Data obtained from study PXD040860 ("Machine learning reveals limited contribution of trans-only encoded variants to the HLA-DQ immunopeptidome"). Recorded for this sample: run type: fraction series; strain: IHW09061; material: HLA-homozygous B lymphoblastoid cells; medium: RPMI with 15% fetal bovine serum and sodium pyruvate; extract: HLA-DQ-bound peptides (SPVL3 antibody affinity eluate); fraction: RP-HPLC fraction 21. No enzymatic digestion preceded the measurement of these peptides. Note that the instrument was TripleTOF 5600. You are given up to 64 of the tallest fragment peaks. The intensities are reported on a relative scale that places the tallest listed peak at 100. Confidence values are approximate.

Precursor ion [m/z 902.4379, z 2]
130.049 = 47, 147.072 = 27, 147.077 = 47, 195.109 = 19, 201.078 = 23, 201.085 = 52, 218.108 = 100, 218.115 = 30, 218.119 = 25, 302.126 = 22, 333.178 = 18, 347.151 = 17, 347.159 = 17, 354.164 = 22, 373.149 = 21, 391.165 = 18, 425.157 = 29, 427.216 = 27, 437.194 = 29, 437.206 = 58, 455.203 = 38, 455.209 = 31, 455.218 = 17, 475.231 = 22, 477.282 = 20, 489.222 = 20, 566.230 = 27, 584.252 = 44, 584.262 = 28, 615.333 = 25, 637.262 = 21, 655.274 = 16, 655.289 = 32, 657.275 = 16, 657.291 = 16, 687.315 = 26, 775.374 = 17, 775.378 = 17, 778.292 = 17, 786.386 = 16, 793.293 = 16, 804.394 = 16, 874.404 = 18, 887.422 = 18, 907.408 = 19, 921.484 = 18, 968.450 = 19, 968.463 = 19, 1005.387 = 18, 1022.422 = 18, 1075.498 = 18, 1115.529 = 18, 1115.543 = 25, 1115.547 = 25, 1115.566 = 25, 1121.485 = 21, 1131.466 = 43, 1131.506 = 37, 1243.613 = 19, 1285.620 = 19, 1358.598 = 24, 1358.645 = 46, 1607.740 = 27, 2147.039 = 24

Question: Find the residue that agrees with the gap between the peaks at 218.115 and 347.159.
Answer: The gap comes to 129.044. The residue that fits is glutamate (E), residue mass 129.043.

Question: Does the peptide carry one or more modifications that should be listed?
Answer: Yes. Modification entry: cyclisation to pyroglutamate on the N-terminus.

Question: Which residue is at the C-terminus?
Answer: Glutamine, symbol Q.

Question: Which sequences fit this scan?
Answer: (pyro)-QELTEAQKGFQDVEAQ 99%

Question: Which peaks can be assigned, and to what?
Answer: 437.21 = b4-H2O, 201.09 = y2-NH3, 130.05 = y1-NH3, 147.08 = y1, 1358.65 = b12, 584.25 = b5, 1131.51 = y10-H2O, 655.29 = b6, 218.12 = y2, 427.22 = a4, 566.23 = b5-H2O, 1115.54 = b10, 354.16 = b3, 637.26 = b6-H2O, 968.46 = b9, 1243.61 = b11, 391.17 = int. FQD, 347.16 = y3, 455.22 = b4

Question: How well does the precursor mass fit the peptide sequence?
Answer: The error is +16.1 ppm relative to the theoretical m/z of 902.4234.

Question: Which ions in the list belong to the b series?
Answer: b3, b4, b5, b6, b9, b10, b11 and b12.

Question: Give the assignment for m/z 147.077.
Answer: m/z 147.077 is identified as y1, representing the last residue (Q), charge 1+.